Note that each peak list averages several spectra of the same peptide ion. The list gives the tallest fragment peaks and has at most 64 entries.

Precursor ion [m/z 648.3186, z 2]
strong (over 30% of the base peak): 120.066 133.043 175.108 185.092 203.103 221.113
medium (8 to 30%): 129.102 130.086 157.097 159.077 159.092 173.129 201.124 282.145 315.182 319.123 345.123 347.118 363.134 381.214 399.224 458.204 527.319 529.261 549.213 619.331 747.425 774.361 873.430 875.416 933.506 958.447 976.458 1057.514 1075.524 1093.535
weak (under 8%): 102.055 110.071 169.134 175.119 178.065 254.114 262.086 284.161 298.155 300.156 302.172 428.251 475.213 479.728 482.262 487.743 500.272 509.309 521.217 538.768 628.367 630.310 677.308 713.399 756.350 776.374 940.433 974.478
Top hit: TTC[Carbamidomethyl]WKPTTVTT [99%]
Molecular formula: C56H90N14O19S
Intensity explained: 77%
Backbone bonds with an ion: 9 of 10
Order taken from the database: none
What each peak is: {"102.055": "y1-H2O", "120.066": "y1", "133.043": "Imm-C(cam)", "159.092": "Imm-W", "173.129": "internal-TV-CO", "175.108": "a2", "185.092": "b2-H2O", "201.124": "internal-TV", "203.103": "b2", "221.113": "y2", "262.086": "internal-TC[Carbamidomethyl]", "282.145": "internal-PTT-H2O", "300.156": "internal-PTT", "302.172": "y3-H2O", "315.182": "internal-WK", "319.123": "internal-C[Carbamidomethyl]W-CO", "345.123": "b3-H2O", "347.118": "internal-C[Carbamidomethyl]W", "363.134": "b3", "399.224": "internal-PTTV", "428.251": "internal-KPTT", "475.213": "internal-C[Carbamidomethyl]WK", "479.728": "b8-H2O 2+", "500.272": "internal-PTTVT", "521.217": "a4", "529.261": "b9-H2O 2+", "549.213": "b4", "619.331": "y6", "677.308": "b5", "747.425": "y7", "756.350": "b6-H2O", "774.361": "b6", "875.416": "b7", "933.506": "y8", "958.447": "b8-H2O", "976.458": "b8", "1057.514": "b9-H2O", "1075.524": "b9", "1093.535": "y9"}

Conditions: Sampled organism(s): Homo sapiens. The data were collected using HCD fragmentation.